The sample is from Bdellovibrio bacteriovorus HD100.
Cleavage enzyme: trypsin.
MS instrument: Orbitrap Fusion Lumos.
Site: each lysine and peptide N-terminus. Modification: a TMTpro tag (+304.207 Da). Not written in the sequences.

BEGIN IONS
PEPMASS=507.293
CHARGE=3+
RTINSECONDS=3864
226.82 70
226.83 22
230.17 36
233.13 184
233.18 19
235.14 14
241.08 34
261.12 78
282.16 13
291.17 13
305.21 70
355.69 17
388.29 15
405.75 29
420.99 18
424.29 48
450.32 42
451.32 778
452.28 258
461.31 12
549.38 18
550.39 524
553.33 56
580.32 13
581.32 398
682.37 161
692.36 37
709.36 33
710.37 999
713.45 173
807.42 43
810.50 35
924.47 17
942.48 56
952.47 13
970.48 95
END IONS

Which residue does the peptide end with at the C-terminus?
K, lysine.

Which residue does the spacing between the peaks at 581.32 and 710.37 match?
Delta = 129.05; match: glutamate (E) (residue mass 129.04).

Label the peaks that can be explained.
y1 = 451.32; y2 = 550.39; y3 = 713.45; y4 = 810.50; y4++ = 405.75; b1 = 452.28; b2 = 581.32; b3 = 710.37; b4 = 807.42; b5 = 970.48; b3-H2O = 692.36; b5-H2O = 952.47; a1 = 424.29; a2 = 553.33; a3 = 682.37; a5 = 942.48; internal PY-CO = 233.13; internal PY = 261.12; tag ion = 305.21

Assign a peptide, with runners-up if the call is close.
FEEPYVK (prob. 0.99)

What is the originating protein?
Elongation factor 4 (lepA, P60930), residues 401 to 407.

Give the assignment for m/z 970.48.
m/z 970.48 is identified as b5, representing the first 5 residues (FEEPY), charge 1+.

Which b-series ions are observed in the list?
b1, b2, b3, b4 and b5.

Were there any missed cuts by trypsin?
None present.